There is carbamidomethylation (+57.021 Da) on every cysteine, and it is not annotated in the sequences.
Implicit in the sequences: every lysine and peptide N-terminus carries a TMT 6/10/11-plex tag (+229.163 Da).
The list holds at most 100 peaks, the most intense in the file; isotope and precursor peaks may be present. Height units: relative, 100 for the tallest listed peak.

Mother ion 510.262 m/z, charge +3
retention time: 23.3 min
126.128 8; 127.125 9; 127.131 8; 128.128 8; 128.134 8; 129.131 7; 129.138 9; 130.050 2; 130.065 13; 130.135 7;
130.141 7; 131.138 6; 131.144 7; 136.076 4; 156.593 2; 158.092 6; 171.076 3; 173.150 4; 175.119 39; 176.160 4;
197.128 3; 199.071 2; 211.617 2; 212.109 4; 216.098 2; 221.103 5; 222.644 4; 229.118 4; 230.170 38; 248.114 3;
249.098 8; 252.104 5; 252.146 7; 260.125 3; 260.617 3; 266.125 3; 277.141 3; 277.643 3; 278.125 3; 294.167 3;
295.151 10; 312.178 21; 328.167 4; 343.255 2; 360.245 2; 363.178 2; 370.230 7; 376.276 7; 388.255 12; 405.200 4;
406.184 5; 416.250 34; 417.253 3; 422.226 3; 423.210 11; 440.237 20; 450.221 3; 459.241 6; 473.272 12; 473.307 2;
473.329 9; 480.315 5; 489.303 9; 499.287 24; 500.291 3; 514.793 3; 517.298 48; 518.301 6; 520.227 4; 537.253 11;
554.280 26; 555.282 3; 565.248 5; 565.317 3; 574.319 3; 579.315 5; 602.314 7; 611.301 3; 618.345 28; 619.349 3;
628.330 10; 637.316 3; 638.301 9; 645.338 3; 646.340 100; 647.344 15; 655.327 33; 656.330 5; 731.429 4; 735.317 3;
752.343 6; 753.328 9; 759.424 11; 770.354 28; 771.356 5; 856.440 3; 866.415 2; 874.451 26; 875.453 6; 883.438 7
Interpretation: WTELDTNQHR, high
Modified residues: only the fixed ones
Calculated mass: 1527.7633 Da
Explained intensity: 80%
Precursor neutral mass: 1527.764 Da
Order not fixed by the main ion series: none
Matched peaks:
  126.128 reporter
  127.125 reporter
  127.131 reporter
  128.128 reporter
  128.134 reporter
  129.131 reporter
  129.138 reporter
  130.135 reporter
  130.141 reporter
  131.138 reporter
  131.144 reporter
  156.593 y2(2+)
  158.092 y1-NH3
  175.119 y1
  212.109 y3-NH3(2+)
  216.098 int. TN
  229.118 int. LD
  230.170 whole tag
  266.125 int. QH
  294.167 y2-H2O
  295.151 y2-NH3
  312.178 y2
  328.167 y5(2+)
  388.255 a1
  416.250 b1
  417.253 b1 13C
  422.226 y3-H2O
  423.210 y3-NH3
  440.237 y3
  489.303 a2
  499.287 b2-H2O
  500.291 b2-H2O 13C
  517.298 b2
  518.301 b2 13C
  537.253 y4-NH3
  554.280 y4
  555.282 y4 13C
  618.345 a3
  619.349 a3 13C
  628.330 b3-H2O
  637.316 y5-H2O
  638.301 y5-NH3
  646.340 b3
  647.344 b3 13C
  655.327 y5
  656.330 y5 13C
  731.429 a4
  752.343 y6-H2O
  753.328 y6-NH3
  759.424 b4
  770.354 y6
  771.356 y6 13C
  856.440 b5-H2O
  866.415 y7-NH3
  874.451 b5
  875.453 b5 13C
  883.438 y7

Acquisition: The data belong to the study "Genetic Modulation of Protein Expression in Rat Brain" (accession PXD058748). The sample under study is from Rattus norvegicus. Sample conditions: material: whole brain. The protein sample was treated with trypsin for digestion. Fragmentation was carried out by HCD, with Orbitrap Fusion as the instrument.